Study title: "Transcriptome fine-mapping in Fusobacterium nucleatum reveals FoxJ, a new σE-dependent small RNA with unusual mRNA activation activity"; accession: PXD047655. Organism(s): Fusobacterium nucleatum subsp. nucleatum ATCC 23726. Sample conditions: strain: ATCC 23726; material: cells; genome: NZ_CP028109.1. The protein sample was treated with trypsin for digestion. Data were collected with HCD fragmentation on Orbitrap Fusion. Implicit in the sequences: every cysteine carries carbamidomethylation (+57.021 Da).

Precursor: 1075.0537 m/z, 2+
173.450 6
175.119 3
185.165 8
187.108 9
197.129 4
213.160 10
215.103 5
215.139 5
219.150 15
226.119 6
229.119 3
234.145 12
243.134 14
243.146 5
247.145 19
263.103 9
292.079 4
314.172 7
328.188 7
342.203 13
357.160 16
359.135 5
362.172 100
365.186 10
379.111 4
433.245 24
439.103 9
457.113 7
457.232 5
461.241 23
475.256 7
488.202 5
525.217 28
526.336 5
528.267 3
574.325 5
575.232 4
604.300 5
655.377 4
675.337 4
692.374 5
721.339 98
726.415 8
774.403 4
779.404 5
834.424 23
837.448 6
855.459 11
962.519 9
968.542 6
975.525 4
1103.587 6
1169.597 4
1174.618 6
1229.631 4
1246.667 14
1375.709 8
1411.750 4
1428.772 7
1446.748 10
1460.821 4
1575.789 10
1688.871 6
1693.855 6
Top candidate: VFDVIEAEGLNKLPVCMSK
How sure: very strong
Modified residues: only the fixed ones
Molecular formula: C95H157N23O29S2
Calculated mass: 2148.0959 Da
Precursor mass error: -1.4 ppm
Share of listed intensity explained: 81%
Protein match: Formate--tetrahydrofolate ligase (fhs, Q8RHF4)
Location: 458-476
Precursor neutral mass: 2148.093 Da
Peak identities:
173.450 6 ?
175.119 3 ?
185.165 8 int. VI-CO
187.108 9 int. DV-CO
197.129 4 int. PV
213.160 10 int. VI
215.103 5 int. DV
215.139 5 int. IE-CO
219.150 15 a2
226.119 6 ?
229.119 3 ?
234.145 12 y2
243.134 14 int. IE
243.146 5 int. NK
247.145 19 b2
263.103 9 int. FD
292.079 4 int. CM
314.172 7 int. IEA
328.188 7 int. DVI
342.203 13 int. VIE
357.160 16 int. PVC
359.135 5 ?
362.172 100 b3
365.186 10 y3
379.111 4 int. CMS
433.245 24 a4
439.103 9 ?
457.113 7 ?
457.232 5 int. DVIE
461.241 23 b4
475.256 7 int. FDVI
488.202 5 int. PVCM
525.217 28 y4
526.336 5 ?
528.267 3 ?
574.325 5 b5
575.232 4 int. PVCMS
604.300 5 ?
655.377 4 ?
675.337 4 ?
692.374 5 ?
721.339 98 y6
726.415 8 ?
774.403 4 b7
779.404 5 ?
834.424 23 y7
837.448 6 ?
855.459 11 ?
962.519 9 y8
968.542 6 ?
975.525 4 ?
1103.587 6 ?
1169.597 4 ?
1174.618 6 ?
1229.631 4 y11-NH3
1246.667 14 y11
1375.709 8 y12
1411.750 4 b13-NH3
1428.772 7 b13
1446.748 10 y13
1460.821 4 ?
1575.789 10 y14
1688.871 6 y15
1693.855 6 ?